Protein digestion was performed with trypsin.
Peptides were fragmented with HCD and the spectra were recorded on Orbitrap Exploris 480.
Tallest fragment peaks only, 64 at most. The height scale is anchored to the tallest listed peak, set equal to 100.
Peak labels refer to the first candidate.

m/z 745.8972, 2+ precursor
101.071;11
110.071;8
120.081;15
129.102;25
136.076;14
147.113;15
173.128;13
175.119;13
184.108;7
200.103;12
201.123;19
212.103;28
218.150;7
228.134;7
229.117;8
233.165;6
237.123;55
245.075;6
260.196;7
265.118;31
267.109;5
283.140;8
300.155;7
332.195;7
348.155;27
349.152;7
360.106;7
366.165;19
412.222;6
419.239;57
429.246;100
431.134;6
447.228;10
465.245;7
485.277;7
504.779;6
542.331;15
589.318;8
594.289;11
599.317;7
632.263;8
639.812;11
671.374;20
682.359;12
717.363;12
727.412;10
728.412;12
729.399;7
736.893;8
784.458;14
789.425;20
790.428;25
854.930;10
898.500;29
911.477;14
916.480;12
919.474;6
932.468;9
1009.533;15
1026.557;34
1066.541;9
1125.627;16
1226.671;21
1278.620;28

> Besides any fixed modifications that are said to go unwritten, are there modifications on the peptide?
No, none.

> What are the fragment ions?
101.071 [imm. Q]; 129.102 [y1-H2O]; 136.076 [imm. Y]; 147.113 [y1]; 184.108 [int PN-CO]; 201.123 [y2-NH3]; 212.103 [int PN]; 218.150 [y2]; 228.134 [int VQ]; 237.123 [a2]; 265.118 [b2]; 283.140 [int PNA]; 332.195 [y3]; 348.155 [b3-H2O]; 366.165 [b3]; 412.222 [y4-NH3]; 429.246 [y4]; 447.228 [b4-H2O]; 504.779 [y9-H2O(2+)]; 542.331 [y5]; 671.374 [y6]; 736.893 [parent-H2O(2+)]; 784.458 [y7]; 898.500 [y8]; 1009.533 [y9-NH3]; 1026.557 [y9]; 1125.627 [y10]; 1226.671 [y11]

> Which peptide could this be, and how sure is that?
TYTVQNLEIPNAK
Probability: 99%

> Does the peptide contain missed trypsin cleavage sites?
No.

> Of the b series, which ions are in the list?
b2 and b3.